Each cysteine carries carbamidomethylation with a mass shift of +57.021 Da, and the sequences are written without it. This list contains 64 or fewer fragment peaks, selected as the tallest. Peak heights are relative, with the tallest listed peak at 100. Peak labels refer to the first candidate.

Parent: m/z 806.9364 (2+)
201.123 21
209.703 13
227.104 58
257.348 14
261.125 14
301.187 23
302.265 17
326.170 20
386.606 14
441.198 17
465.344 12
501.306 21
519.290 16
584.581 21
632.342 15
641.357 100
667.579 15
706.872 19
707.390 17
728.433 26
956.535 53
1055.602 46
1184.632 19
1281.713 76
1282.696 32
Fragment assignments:
y3 +GPK	301.187
y4 +K[+72.0211]	501.306
y6 +NL	728.433
y8 +DL	956.535
y9 +V	1055.602
y10 +E	1184.632
y11 +P	1281.713
y11²⁺	641.357
y12²⁺ +M	706.872
b2 +IS	201.123
y11-H2O²⁺	632.342
int. PE	227.104
int. PEV	326.170
int. PEVD	441.198
Ranking: {"ISMPEVDLNLK[+72.0211]GPK": 0.75}
Neutral mass: 1611.858 Da

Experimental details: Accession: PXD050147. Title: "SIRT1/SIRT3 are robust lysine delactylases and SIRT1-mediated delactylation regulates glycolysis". Taxonomy: Homo sapiens. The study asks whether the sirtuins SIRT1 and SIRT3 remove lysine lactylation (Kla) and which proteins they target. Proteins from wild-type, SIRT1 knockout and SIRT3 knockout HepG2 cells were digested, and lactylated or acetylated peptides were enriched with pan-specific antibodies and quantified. Recorded for this sample: strain: HepG2; material: cells; health: hepatoblastoma; genotype: SIRT1 knockout; extract: lysine lactylation peptide enrichment (pan anti-Kla). The enzyme used for digestion was trypsin. Run on Q Exactive HF, fragmented with HCD.